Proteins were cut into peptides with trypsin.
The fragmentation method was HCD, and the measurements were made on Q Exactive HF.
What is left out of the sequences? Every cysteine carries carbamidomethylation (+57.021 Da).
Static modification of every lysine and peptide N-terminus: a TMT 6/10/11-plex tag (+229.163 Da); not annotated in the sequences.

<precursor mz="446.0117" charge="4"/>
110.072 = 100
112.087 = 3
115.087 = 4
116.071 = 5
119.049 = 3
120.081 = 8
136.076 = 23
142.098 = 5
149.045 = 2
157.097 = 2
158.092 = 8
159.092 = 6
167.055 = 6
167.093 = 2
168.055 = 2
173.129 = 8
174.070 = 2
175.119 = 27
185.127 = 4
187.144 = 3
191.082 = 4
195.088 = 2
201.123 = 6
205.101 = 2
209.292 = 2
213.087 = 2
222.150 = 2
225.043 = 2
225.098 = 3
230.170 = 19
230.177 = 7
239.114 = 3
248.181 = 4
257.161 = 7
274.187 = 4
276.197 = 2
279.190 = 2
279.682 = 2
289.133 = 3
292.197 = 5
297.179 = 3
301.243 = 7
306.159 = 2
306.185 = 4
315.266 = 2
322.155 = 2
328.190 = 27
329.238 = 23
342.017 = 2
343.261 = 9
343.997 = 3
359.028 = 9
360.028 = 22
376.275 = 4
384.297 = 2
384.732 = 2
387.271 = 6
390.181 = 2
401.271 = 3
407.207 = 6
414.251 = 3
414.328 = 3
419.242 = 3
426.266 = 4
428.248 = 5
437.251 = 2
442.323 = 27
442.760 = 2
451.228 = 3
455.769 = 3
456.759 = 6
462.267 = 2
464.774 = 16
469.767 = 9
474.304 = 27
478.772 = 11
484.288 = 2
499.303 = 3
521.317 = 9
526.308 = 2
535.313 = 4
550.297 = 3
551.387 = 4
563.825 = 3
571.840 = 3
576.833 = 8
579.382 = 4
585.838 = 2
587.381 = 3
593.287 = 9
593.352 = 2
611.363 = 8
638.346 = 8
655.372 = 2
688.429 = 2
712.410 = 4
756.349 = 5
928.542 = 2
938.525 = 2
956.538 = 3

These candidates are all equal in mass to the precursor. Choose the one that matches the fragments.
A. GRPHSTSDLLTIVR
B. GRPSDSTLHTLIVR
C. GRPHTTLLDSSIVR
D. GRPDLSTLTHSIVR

The answer is D.

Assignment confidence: very strong
Ion assignments:
| m/z | ion |
|---|---|
| 110.072 | imm. H |
| 175.119 | y1 |
| 328.190 | b4^2+ |
| 474.304 | y4 |
| 230.170 | whole tag |
| 478.772 | b7^2+ |
| 469.767 | b7-H2O^2+ |
| 158.092 | y1-NH3 |
| 576.833 | b9-H2O^2+ |
| 611.363 | y5 |
| 638.346 | b4-NH3 |
| 173.129 | int LS-CO |
| 257.161 | y2-NH3 |
| 201.123 | int LS |
| 387.271 | y3 |
| 428.248 | b6^2+ |
| 426.266 | b2-NH3 |
| 535.313 | b8^2+ |
| 274.187 | y2 |
| 306.185 | y5^2+ |
| 712.410 | y6 |
| 225.098 | int HS |
| 419.242 | b6-H2O^2+ |
| 239.114 | int TH |
| 112.087 | imm. R-NH3 |
| 956.538 | b7 |
| 297.179 | y5-H2O^2+ |
| 928.542 | a7 |
| 384.732 | b5^2+ |
| 655.372 | b4 |
| 213.087 | int PD |
| 526.308 | b8-H2O^2+ |
| 938.525 | b7-H2O |
| 593.352 | y5-H2O |
| 437.251 | int HSIV |
| 222.150 | b2^2+ |
| 585.838 | b9^2+ |